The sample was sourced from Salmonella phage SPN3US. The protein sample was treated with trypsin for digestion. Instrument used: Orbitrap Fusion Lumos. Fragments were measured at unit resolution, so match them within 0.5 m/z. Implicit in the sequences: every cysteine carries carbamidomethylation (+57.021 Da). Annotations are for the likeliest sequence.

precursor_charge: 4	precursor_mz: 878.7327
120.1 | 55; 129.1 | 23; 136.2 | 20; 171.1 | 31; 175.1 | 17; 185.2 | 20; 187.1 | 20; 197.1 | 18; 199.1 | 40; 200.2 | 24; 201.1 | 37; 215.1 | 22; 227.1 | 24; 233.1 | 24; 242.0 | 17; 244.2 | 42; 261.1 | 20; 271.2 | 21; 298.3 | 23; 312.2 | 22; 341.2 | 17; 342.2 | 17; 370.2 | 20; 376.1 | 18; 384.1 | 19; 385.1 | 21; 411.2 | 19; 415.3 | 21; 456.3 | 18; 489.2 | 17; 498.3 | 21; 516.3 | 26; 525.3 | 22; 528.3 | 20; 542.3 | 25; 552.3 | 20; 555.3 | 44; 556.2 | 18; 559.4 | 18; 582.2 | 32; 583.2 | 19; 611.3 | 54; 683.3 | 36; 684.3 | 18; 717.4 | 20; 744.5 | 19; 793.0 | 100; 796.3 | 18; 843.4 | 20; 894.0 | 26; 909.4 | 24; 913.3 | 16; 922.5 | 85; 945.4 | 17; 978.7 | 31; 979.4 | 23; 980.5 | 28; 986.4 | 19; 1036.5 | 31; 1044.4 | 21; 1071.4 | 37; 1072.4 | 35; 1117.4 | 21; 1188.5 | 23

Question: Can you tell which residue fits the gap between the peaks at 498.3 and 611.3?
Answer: For a gap of 113.0, the match is leucine or isoleucine (L/I), with residue mass 113.1.

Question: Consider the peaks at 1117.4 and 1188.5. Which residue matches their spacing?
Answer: Subtraction gives 71.1, which matches the residue mass of alanine (A) (71.0).

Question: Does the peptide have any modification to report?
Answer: Negative.

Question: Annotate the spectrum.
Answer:
175.1: y1
489.2: y4
683.3: y6
796.3: y7
909.4: y8
980.5: y9
1117.4: y10
559.4: y10++
1188.5: y11
744.5: y14++
793.0: y15++
894.0: y17++
922.5: y18++
978.7: y19++
1036.5: y20++
370.2: b4
498.3: b5
611.3: b6
384.1: y3-H2O
385.1: y3-NH3
271.2: a3 or y2-NH3
342.2: y6++ or a4
120.1: imm F
684.3: y6 isotope

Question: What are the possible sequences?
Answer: KVAAQIPNGSTLFIDIGTTPEAVAHALLGHSNLR [99%]